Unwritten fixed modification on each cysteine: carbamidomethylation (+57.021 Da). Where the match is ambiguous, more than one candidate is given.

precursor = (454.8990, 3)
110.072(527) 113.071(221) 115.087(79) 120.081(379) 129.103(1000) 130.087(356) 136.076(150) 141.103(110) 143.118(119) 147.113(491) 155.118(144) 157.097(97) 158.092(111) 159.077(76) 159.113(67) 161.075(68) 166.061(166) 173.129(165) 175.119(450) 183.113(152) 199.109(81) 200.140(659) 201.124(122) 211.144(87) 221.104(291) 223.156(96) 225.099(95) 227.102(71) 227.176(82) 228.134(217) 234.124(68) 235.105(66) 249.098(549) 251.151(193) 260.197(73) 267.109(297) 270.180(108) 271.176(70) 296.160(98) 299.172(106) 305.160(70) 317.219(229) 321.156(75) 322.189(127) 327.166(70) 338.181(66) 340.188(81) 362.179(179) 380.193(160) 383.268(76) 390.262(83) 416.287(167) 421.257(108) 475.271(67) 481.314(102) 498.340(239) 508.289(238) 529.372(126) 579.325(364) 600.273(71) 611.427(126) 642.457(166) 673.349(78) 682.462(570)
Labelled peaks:
  110.072 Imm-H
  120.081 Imm-F
  158.092 y1-NH3
  159.113 a2
  175.119 y1
  305.160 y2-NH3
  322.189 y2
  421.257 y3
  475.271 y4-NH3
  579.325 y5
  600.273 b5
Candidates, best first:
1. VSHFEPSSAVFR	0.90
Modified residues: none; Elemental formula: C62H91N17O18; Error: +1.7 ppm; Cleavages seen: 5 of 11; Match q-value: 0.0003; From protein: Bifunctional D12/D15 fatty acid desaturase (NCU09497, Q7S008); Organism: Neurospora crassa; Measured neutral mass: 1361.675 Da

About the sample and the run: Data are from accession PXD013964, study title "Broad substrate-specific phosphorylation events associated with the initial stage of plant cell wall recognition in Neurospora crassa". The sample originates from Neurospora crassa. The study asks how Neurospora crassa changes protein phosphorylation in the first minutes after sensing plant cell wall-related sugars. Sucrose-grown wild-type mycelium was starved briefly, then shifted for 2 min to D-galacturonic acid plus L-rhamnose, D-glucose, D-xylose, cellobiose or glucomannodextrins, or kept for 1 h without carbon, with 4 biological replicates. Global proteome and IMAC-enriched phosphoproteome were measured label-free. The sample: strain: FGSC 2489; genotype: wild type; medium: Vogel's salts, pre-grown on 2% sucrose; treatment: D-xylose; dose: 2 mM; time: 2 minute; extract: IMAC phosphopeptide enrichment. Protein digestion was performed with trypsin. Instrument = Q Exactive.